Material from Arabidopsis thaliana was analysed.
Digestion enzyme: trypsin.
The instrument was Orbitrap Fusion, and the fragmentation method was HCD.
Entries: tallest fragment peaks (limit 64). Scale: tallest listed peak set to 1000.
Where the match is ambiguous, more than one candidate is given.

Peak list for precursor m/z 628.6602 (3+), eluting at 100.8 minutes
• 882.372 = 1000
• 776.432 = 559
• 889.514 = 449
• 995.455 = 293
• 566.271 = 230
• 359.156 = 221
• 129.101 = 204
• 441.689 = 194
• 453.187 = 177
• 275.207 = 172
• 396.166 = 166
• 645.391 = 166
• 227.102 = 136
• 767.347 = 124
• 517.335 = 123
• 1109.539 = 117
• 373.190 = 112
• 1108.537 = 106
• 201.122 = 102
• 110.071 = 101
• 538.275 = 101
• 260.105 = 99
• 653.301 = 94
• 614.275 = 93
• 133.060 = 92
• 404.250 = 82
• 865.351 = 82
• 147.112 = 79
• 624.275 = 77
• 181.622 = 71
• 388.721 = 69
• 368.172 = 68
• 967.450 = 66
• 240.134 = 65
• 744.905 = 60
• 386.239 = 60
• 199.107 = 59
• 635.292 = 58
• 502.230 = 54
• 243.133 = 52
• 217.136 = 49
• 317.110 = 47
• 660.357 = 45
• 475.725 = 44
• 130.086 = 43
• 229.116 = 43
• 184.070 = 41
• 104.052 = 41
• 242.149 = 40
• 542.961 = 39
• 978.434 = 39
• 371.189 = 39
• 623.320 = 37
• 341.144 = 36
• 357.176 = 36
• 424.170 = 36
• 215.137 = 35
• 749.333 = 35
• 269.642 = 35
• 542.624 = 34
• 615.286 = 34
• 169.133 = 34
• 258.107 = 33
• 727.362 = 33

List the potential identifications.
(-17.03)-QFHGLSNDILMQLEKK - 0.99

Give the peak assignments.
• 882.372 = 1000 b8
• 776.432 = 559 y6
• 889.514 = 449 y7
• 995.455 = 293 b9
• 566.271 = 230 b5
• 359.156 = 221 ?
• 129.101 = 204 y1-H2O
• 441.689 = 194 b8 2+
• 453.187 = 177 b4
• 275.207 = 172 y2
• 396.166 = 166 b3
• 645.391 = 166 y5
• 227.102 = 136 ?
• 767.347 = 124 b7
• 517.335 = 123 y4
• 1109.539 = 117 b10 isotope
• 373.190 = 112 int. LMQ
• 1108.537 = 106 b10
• 201.122 = 102 int. LS
• 110.071 = 101 imm(H)
• 538.275 = 101 a5
• 260.105 = 99 int. MQ
• 653.301 = 94 b6
• 614.275 = 93 ?
• 133.060 = 92 ?
• 404.250 = 82 y3
• 865.351 = 82 b8-NH3
• 147.112 = 79 y1
• 624.275 = 77 ?
• 181.622 = 71 ?
• 388.721 = 69 y6 2+
• 368.172 = 68 a3
• 967.450 = 66 ?
• 240.134 = 65 ?
• 744.905 = 60 y13 2+
• 386.239 = 60 y3-H2O
• 199.107 = 59 ?
• 635.292 = 58 b6-H2O
• 502.230 = 54 int. MQLE
• 243.133 = 52 int. LE
• 217.136 = 49 ?
• 317.110 = 47 int. SND
• 660.357 = 45 ?
• 475.725 = 44 ?
• 130.086 = 43 y1-NH3
• 229.116 = 43 int. DI
• 184.070 = 41 ?
• 104.052 = 41 imm(M)
• 242.149 = 40 int. QL
• 542.961 = 39 y14 3+ isotope
• 978.434 = 39 b9-NH3
• 371.189 = 39 int. QLE
• 623.320 = 37 ?
• 341.144 = 36 ?
• 357.176 = 36 ?
• 424.170 = 36 ?
• 215.137 = 35 int. LE-CO
• 749.333 = 35 b7-H2O
• 269.642 = 35 ?
• 542.624 = 34 y14 3+
• 615.286 = 34 ?
• 169.133 = 34 ?
• 258.107 = 33 ?
• 727.362 = 33 ?